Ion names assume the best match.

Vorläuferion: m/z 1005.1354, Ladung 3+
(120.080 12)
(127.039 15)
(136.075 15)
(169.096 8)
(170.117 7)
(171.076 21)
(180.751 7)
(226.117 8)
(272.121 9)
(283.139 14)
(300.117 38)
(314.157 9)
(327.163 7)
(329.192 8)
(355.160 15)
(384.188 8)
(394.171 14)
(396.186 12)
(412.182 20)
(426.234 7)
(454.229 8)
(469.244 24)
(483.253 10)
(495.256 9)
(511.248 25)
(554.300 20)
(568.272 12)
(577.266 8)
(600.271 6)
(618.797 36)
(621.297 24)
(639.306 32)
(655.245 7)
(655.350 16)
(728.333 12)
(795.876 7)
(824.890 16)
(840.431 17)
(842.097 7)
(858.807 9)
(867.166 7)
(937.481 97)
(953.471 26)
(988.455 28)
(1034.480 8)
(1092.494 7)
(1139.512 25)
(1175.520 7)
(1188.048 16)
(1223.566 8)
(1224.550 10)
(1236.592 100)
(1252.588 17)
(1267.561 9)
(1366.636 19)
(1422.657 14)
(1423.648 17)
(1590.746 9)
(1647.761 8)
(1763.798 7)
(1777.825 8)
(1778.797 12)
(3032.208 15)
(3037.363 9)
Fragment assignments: [(329.192, "y3+ +GPR"), (554.300, "y6+ +GPA"), (655.350, "y7+ +T"), (840.431, "y9+ +GQ"), (937.481, "y10+ +P"), (469.244, "y10++"), (1236.592, "y13+ +P[Oxidation]GE"), (618.797, "y13++"), (1422.657, "y15+ +GE"), (1590.746, "y17+ +PA"), (795.876, "y17++"), (1647.761, "y18+ +G"), (1188.048, "y25++"), (1223.566, "y26++ +A"), (171.076, "b2+ +GP[Oxidation]"), (412.182, "b5+ +P[Oxidation]GA"), (511.248, "b6+ +V"), (568.272, "b7+ +G"), (639.306, "b8+ +A"), (1034.480, "b12+"), (1366.636, "b15+ +GFQ"), (1423.648, "b16+ +G"), (1777.825, "b20+"), (394.171, "b5-H2O+"), (621.297, "b8-H2O+"), (384.188, "a5+"), (483.253, "a6+"), (169.096, "PA internal"), (226.117, "PQ internal"), (283.139, "GPQ internal"), (300.117, "GEP[Oxidation] internal"), (327.163, "TGPA internal"), (355.160, "P[Oxidation]P[Oxidation]GA internal"), (396.186, "P[Oxidation]GPQ internal"), (454.229, "P[Oxidation]P[Oxidation]GAV internal"), (120.080, "imm(F)")]
Interpretation: GP[Oxidation]P[Oxidation]GAVGAP[Oxidation]GPQGFQGPAGEP[Oxidation]GEPGQTGPAGPR (prob. 0.60) or GP[Oxidation]P[Oxidation]GAVGAPGP[Oxidation]QGFQGPAGEP[Oxidation]GEPGQTGPAGPR (prob. 0.10)
Measured neutral mass: 3012.384 Da

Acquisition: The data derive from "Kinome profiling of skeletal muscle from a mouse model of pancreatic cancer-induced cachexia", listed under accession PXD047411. Sample origin: Mus musculus. Sample conditions: strain: C57BL/6J; material: quadriceps muscle; extract: multiplexed kinase inhibitor bead enrichment. enzyme=trypsin. Fragmentation by HCD; spectra measured on Q Exactive HF.